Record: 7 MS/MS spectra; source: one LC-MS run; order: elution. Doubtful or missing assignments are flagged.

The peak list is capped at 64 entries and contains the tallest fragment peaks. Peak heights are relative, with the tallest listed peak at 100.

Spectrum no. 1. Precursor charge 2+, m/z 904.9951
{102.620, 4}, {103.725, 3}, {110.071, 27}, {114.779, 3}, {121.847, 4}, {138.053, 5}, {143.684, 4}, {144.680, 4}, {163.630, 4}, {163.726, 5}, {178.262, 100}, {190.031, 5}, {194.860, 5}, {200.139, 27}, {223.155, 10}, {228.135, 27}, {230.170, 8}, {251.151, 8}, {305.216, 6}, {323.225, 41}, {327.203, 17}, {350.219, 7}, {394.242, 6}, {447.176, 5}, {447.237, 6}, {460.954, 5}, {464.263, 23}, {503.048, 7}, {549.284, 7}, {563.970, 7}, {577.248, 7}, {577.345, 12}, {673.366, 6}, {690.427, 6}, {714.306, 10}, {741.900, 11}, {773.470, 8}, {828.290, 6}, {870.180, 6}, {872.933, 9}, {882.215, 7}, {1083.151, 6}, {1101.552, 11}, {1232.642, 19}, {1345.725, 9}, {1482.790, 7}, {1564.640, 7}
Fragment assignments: imm H at 110.071; a2 at 200.139; HI-CO internal at 223.155; b2 at 228.135; HI internal at 251.151; whole tag at 305.216; b3 at 327.203; LVH internal at 350.219; b4-NH3 at 447.237; b4 at 464.263; b10-NH3²⁺ at 549.284; b5 at 577.345; y9²⁺ at 673.366; b6 at 690.427; y10²⁺ at 741.900; b7-H2O at 773.470; y7-H2O at 1101.552; y8 at 1232.642; y9 at 1345.725; y10 at 1482.790
ID: NLVHIITHGEEK[+304.2071]D [0.80]

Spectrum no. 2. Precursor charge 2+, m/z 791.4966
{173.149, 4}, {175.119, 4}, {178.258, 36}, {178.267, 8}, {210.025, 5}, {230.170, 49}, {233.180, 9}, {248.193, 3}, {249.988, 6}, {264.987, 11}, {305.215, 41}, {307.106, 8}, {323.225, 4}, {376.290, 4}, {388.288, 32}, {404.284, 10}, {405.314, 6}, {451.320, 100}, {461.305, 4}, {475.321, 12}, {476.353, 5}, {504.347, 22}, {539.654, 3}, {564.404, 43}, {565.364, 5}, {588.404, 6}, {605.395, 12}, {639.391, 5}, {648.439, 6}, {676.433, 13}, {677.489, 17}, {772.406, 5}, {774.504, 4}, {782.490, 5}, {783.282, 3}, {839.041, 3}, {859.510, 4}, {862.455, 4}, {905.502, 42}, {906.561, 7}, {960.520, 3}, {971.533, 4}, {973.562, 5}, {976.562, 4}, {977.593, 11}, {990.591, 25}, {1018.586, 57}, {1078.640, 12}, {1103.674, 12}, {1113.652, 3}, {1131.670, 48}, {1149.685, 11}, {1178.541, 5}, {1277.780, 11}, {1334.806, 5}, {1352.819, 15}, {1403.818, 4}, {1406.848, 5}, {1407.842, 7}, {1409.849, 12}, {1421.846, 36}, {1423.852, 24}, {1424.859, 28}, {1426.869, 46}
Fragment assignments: whole tag at 305.215; a1 at 405.314; y1 at 451.320; a2 at 476.353; b2 at 504.347; y2 at 564.404; b3 at 605.395; a4 at 648.439; b4 at 676.433; y3 at 677.489; y4-NH3 at 774.504; precursor-H2O²⁺ at 782.490; b6 at 905.502; y5 at 906.561; y6 at 977.593; a7 at 990.591; b7 at 1018.586; y7 at 1078.640; a8 at 1103.674; b8-H2O at 1113.652; b8 at 1131.670; y8 at 1149.685
ID: K[+304.2071]ATADNLIK[+304.2071] [0.90]
Bonds covered: 7 of 8
Order taken from the database: D5-N6

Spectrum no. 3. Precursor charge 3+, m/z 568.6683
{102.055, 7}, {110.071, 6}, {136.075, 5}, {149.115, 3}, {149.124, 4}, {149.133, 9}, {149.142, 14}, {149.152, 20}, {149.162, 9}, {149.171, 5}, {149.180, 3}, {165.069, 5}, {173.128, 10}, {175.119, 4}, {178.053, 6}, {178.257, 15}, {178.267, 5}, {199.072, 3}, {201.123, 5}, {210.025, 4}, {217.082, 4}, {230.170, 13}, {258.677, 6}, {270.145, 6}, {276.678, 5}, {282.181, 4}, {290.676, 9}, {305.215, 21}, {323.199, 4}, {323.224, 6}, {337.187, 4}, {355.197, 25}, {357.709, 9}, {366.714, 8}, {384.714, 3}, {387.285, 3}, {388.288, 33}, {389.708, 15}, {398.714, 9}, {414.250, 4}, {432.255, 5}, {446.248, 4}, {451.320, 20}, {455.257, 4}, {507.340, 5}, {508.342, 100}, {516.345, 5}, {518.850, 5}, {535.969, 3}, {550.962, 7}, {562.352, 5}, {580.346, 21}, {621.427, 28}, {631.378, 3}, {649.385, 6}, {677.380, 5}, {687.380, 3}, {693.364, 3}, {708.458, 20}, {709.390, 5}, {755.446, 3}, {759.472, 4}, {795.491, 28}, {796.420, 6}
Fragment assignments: imm E at 102.055; SL-CO internal at 173.128; ES-H2O internal at 199.072; SL internal at 201.123; ES internal at 217.082; b2²⁺ at 290.676; whole tag at 305.215; b3²⁺ at 355.197; b4-H2O²⁺ at 389.708; b4²⁺ at 398.714; b5-H2O²⁺ at 446.248; y1 at 451.320; b5²⁺ at 455.257; y2 at 508.342; b2-CH4SO at 516.345; K[+304.2071]E internal at 562.352; b2 at 580.346; y3 at 621.427; K[+304.2071]ES-H2O internal at 631.378; K[+304.2071]ES internal at 649.385; y4 at 708.458; b3 at 709.390; y5 at 795.491; b4 at 796.420
ID: M[+15.9949]K[+304.2071]ESLSSIGK[+304.2071] [0.99]
Bonds covered: 8 of 9
Order taken from the database: M1-K2

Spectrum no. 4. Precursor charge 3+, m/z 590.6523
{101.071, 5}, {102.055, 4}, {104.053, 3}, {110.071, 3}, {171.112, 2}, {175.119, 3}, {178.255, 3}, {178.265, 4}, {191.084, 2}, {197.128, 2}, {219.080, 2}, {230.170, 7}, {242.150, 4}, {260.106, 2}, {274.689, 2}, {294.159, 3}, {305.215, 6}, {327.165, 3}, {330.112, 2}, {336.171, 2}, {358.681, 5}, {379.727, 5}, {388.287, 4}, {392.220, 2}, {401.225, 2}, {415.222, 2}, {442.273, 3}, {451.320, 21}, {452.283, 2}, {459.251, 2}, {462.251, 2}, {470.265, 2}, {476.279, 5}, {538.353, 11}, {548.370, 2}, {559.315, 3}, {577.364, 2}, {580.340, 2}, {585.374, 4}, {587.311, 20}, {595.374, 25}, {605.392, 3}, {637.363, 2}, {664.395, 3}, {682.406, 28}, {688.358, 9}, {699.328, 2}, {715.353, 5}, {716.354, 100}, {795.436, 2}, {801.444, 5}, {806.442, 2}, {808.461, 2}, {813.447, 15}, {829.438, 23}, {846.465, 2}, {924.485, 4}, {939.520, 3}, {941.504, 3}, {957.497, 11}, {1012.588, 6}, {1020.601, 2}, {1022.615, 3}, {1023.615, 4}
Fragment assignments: imm Q at 101.071; imm E at 102.055; imm M at 104.053; MS-CO internal at 191.084; MS internal at 219.080; IQ internal at 242.150; QM internal at 260.106; whole tag at 305.215; y1 at 451.320; b2-NH3 at 459.251; y6-H2O²⁺ at 462.251; b2 at 476.279; y2 at 538.353; a3 at 559.315; y3-H2O at 577.364; b3 at 587.311; y3 at 595.374; y4-H2O at 664.395; y4 at 682.406; a4 at 688.358; b4-NH3 at 699.328; b4 at 716.354; y5-H2O at 795.436; a5 at 801.444; y5 at 813.447; b5 at 829.438; y6-NH3 at 924.485; y6 at 941.504; b6 at 957.497
ID: [+304.2071]-NGQ[-17.0265]EIQMSGSK[+304.2071] [0.65] / [+304.2071]-N[-17.0265]GQEIQMSGSK[+304.2071] [0.10]
The fragments leave the site open.

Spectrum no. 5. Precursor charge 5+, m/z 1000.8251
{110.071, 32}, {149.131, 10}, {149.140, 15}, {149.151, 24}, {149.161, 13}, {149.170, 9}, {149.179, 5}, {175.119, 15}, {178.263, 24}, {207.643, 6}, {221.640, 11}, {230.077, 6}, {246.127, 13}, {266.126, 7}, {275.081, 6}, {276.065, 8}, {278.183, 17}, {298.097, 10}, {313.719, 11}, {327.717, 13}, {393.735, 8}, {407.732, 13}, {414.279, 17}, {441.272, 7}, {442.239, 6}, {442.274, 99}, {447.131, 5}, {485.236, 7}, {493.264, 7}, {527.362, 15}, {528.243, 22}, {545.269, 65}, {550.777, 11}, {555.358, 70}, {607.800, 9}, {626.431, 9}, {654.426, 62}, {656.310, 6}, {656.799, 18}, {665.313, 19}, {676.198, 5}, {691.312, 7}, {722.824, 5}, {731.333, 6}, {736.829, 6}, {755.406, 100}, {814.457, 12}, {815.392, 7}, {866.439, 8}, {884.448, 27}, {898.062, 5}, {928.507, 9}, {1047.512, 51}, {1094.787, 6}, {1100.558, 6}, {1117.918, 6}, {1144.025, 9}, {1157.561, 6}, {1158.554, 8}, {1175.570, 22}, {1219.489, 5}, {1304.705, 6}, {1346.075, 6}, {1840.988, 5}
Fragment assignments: imm H at 110.071; y1 at 175.119; b1²⁺ at 221.640; DN internal at 230.077; HQ internal at 266.126; C[+57.0215]N internal at 275.081; DC[+57.0215] internal at 276.065; b2²⁺ at 278.183; C[+57.0215]H internal at 298.097; b3²⁺ at 327.717; b4²⁺ at 407.732; a1 at 414.279; b1 at 442.274; C[+57.0215]NGD internal at 447.131; b6²⁺ at 493.264; a2 at 527.362; y5-NH3 at 528.243; y5 at 545.269; b7²⁺ at 550.777; b2 at 555.358; b8²⁺ at 607.800; a3 at 626.431; b3 at 654.426; b9-H2O²⁺ at 656.310; b9-NH3²⁺ at 656.799; b9²⁺ at 665.313; y12²⁺ at 736.829; y7 at 755.406; b4 at 814.457; y8-H2O at 866.439; y8 at 884.448; b5 at 928.507; y9 at 1047.512; b7 at 1100.558; y19²⁺ at 1144.025; y10-H2O at 1157.561; y10-NH3 at 1158.554; y10 at 1175.570; y22²⁺ at 1346.075
ID: [+304.2071]-HLVC[+57.0215]NGDNDC[+57.0215]LDGSDESDC[+57.0215]EDVRVTEDDC[+57.0215]HQYEPIPGSER selected as M+2 [0.90]
Bonds covered: 18 of 39
Order taken from the database: C10-D18, C19-D21, V22-D28, C29-H30, P34-I35, P36-E39

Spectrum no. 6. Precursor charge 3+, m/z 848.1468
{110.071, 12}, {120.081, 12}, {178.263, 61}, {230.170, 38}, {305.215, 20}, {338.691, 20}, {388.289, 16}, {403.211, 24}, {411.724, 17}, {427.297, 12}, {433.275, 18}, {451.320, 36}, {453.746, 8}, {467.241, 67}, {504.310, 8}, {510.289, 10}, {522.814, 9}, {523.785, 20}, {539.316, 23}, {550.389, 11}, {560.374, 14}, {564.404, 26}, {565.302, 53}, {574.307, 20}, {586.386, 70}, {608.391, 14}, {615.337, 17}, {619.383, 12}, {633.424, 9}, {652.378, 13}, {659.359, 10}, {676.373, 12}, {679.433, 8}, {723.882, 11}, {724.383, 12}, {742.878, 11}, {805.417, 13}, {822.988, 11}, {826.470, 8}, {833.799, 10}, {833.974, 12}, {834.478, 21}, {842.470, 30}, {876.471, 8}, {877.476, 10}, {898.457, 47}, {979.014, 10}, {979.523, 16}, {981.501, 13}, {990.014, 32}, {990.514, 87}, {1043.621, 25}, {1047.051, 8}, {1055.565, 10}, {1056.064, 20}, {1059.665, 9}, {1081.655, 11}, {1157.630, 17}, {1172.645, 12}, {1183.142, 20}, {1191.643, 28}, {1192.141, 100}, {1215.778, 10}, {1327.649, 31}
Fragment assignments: whole tag at 305.215; b1 at 433.275; y1 at 451.320; b2 at 504.310; y2 at 564.404; y8²⁺ at 608.391; y3 at 679.433; y12²⁺ at 822.988; precursor-NH3³⁺ at 842.470; b6 at 898.457; b7-H2O at 979.523; b16-NH3²⁺ at 981.501; b16²⁺ at 990.014; y17-NH3²⁺ at 1047.051; y17²⁺ at 1055.565; y17²⁺ 13C at 1056.064; y7 at 1059.665; y8 at 1215.778; b10 at 1327.649
ID: [+304.2071]-QATVGDVNTDRPGLLDLK[+304.2071] plus a sodium ion in place of a proton (+21.982 Da), site not determined [0.40]

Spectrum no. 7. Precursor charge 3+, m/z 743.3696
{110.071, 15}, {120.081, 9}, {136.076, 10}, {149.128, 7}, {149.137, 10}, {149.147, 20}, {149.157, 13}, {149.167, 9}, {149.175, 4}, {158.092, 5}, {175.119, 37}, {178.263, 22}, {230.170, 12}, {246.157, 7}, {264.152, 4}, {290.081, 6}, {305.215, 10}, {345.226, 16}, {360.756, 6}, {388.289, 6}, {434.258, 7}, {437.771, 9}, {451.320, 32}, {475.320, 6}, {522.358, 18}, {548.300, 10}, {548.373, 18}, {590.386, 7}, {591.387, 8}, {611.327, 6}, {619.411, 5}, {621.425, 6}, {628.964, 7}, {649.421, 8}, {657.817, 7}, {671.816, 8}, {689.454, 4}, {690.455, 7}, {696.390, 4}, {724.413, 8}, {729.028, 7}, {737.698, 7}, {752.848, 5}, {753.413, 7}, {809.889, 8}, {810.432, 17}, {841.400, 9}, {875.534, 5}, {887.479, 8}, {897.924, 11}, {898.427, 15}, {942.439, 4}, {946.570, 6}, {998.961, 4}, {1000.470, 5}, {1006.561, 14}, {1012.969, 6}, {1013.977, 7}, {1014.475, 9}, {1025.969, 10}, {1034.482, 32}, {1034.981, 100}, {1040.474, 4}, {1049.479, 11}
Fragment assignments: -
ID: none found

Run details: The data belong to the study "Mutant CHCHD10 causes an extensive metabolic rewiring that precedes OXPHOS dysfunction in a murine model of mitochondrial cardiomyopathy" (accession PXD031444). Sampled organism(s): Mus musculus. Experimental condition: material: heart. Enzyme: trypsin. Precursors were fragmented using HCD; instrument: Orbitrap Fusion Lumos.